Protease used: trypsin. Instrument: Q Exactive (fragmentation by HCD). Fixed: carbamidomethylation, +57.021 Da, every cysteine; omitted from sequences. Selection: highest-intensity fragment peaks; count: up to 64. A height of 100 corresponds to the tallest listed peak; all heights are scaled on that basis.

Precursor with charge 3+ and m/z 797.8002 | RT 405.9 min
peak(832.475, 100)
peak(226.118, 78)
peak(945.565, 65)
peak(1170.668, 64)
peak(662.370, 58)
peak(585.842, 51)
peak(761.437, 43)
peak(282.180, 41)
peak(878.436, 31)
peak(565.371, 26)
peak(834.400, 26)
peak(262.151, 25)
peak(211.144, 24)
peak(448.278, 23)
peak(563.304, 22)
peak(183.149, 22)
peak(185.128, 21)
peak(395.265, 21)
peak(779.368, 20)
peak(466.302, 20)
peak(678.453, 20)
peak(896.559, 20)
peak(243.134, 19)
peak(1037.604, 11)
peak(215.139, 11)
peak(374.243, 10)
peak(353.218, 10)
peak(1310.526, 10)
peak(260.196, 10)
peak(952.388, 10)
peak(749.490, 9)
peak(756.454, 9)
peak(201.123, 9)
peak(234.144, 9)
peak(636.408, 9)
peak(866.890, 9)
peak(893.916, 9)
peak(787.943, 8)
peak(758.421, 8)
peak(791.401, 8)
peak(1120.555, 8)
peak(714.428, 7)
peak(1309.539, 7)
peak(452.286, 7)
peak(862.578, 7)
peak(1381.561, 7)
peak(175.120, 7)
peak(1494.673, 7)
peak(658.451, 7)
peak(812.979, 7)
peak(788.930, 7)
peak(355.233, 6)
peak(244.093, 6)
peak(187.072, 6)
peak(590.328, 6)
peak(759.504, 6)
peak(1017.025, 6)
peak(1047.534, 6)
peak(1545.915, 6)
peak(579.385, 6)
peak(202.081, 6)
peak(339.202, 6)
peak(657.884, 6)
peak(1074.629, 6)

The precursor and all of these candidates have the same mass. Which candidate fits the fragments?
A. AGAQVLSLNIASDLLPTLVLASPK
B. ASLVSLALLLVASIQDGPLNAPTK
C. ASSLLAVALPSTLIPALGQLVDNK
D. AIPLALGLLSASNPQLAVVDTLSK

Option D, AIPLALGLLSASNPQLAVVDTLSK. Match counts for b and y ions: 0 for A, 0 for B, 0 for C and 17 for D.

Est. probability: 99%
What each peak is:
234.144: y2
448.278: y4
563.304: y5
662.370: y6
761.437: y7
832.475: y8
945.565: y9
1170.668: y11
585.842: y11^2
185.128: b2
282.180: b3
395.265: b4
466.302: b5
579.385: b6
636.408: b7
749.490: b8
862.578: b9
183.149: IP-28 internal
201.123: LS internal
202.081: SN internal
211.144: IP internal
215.139: TL internal
226.118: PQ internal
339.202: PQL internal
355.233: LALG internal
452.286: PLALG internal
565.371: PLALGL internal